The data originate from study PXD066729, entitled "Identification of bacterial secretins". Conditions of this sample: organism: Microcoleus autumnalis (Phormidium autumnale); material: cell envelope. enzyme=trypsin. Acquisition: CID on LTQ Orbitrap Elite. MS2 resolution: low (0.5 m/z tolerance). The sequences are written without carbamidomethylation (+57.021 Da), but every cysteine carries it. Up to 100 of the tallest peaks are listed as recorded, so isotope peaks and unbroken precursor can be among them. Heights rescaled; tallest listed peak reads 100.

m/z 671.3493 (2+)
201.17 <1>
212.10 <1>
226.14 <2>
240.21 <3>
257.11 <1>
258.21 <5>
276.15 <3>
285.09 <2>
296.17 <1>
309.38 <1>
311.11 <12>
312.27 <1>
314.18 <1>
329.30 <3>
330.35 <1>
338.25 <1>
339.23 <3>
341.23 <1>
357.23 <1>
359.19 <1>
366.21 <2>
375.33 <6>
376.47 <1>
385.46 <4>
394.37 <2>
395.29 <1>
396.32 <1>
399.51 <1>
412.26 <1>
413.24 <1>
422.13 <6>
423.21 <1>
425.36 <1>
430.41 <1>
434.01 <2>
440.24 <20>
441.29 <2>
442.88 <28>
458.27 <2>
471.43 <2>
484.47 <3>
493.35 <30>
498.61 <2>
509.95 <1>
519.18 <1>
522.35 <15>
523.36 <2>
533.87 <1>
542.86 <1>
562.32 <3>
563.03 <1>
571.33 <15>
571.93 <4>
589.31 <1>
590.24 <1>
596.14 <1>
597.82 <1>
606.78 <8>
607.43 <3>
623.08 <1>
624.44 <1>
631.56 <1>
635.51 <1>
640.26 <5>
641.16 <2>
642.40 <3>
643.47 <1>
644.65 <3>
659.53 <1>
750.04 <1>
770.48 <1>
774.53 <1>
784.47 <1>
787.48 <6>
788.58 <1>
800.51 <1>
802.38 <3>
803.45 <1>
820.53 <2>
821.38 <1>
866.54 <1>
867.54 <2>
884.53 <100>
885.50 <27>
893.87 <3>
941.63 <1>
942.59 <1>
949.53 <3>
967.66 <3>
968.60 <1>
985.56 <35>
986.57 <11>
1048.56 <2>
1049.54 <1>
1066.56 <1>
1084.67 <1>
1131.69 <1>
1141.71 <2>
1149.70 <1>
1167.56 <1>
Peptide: EAGVTPQHFVTR
P(correct): 0.99
Modified residues: none
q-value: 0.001
Protein match: M18 family aminopeptidase (MXAN_2382, Q1D9S1)
Order not shown by the fragments: G3-V4, Q7-H8, T11-R12
Annotated peaks:
240.21	b3-H2O
276.15	y2
329.30	a4
339.23	b4-H2O
375.33	y3
376.47	y3 iso1
440.24	b5-H2O
442.88	y7^2
458.27	b5
493.35	y8^2
522.35	y4
523.36	y4 iso1
562.32	y10-H2O^2
571.33	y10^2
606.78	y11^2
642.40	y5-NH3
643.47	y5-NH3 iso1
787.48	y6
788.58	y6 iso1
802.38	b8-H2O
884.53	y7
885.50	y7 iso1
949.53	b9-H2O
985.56	y8
986.57	y8 iso1
1048.56	b10-H2O